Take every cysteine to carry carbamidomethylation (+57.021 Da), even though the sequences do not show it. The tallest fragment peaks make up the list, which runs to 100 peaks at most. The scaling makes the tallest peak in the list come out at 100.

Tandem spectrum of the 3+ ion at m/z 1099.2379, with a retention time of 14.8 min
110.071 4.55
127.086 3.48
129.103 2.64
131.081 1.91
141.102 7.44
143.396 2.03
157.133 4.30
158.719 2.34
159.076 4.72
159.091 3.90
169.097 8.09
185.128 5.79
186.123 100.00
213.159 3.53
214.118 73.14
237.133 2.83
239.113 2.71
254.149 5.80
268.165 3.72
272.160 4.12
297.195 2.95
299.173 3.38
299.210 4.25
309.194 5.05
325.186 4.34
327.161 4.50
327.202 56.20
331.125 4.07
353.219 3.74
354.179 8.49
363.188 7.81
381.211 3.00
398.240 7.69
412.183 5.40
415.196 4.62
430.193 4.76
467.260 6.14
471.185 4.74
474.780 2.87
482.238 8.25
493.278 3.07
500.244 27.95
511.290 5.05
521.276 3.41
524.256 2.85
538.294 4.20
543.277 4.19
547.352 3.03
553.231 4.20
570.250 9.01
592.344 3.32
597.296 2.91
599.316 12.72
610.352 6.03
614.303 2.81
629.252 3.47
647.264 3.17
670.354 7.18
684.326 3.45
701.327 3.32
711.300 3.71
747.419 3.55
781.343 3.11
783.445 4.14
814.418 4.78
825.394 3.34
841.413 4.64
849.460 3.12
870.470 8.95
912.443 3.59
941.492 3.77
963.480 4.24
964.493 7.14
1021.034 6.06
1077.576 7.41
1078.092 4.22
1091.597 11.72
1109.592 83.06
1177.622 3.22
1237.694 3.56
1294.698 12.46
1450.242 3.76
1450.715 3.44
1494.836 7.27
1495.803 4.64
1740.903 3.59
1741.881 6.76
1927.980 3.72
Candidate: NVLASASADNTVILWDMSLGKPAASLAVHTDK
Estimated confidence: 90%
PTMs: none | Elemental formula: C144H235N39O47S | Share of listed intensity explained: 75% | Bond coverage: 15 of 31 | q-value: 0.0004 | Precursor neutral mass: 3294.692 Da
Peak assignments:
ion	m/z
Imm-H	110.071
y1-H2O	129.103
AS-CO internal	131.081
PA-CO internal	141.102
LA-CO internal	157.133
AS internal	159.076
Imm-W	159.091
PA internal	169.097
LA internal	185.128
a2	186.123
VL internal	213.159
b2	214.118
VH internal	237.133
HT internal	239.113
LAS-H2O internal	254.149
LAS internal	272.160
KPA internal	297.195
a3	299.210
b3-H2O	309.194
y6-NH3^2	327.161
b3	327.202
DNT internal	331.125
y3	363.188
b4-NH3	381.211
b4	398.240
LWD internal	415.196
DNTV internal	430.193
b5-H2O	467.260
y4-H2O	482.238
y4	500.244
PAASLA internal	511.290
b6-H2O	538.294
y5	599.316
y12-H2O^2	610.352
y6	670.354
y7	783.445
y8	870.470
y9	941.492
y11-H2O	1091.597
y11	1109.592
y12	1237.694
y13	1294.698
y15	1494.836
y17	1740.903

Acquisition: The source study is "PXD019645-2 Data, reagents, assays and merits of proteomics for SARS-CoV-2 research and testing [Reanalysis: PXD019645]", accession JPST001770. Protein digestion was performed with trypsin. The mass spectrometer was Orbitrap Fusion Lumos.